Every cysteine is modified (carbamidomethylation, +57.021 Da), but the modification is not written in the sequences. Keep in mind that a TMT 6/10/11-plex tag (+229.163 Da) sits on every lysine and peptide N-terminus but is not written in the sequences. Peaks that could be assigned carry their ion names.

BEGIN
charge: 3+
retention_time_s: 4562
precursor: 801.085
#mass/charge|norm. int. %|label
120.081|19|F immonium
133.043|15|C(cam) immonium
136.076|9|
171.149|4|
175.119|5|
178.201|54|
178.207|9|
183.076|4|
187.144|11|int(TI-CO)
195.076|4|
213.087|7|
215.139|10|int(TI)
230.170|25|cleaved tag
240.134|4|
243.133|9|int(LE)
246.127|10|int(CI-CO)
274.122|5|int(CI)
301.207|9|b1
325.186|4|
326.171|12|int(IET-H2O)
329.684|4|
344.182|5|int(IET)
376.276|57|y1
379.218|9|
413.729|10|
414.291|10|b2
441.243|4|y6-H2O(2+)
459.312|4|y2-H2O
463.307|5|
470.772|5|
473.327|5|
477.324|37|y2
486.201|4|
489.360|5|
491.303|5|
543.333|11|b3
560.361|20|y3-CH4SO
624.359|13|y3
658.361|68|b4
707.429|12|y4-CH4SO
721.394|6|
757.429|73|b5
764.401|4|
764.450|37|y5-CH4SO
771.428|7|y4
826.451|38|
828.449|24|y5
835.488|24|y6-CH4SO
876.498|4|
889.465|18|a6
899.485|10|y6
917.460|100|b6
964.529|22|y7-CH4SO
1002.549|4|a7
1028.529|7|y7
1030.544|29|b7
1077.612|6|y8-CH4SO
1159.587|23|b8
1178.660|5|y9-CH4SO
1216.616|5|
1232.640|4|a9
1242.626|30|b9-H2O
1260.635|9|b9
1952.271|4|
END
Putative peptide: ALEDVCIETIEAGFM(ox)TK
Conf.: 99%
Modified residues: oxidation on M15 | Intensity explained: 79% | Bonds covered: 16 of 16 | Measured neutral mass: 2400.233 Da

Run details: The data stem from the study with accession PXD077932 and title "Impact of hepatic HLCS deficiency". The sample was prepared from Mus musculus. Digested with trypsin. Spectra were recorded on Orbitrap Fusion Lumos using HCD fragmentation.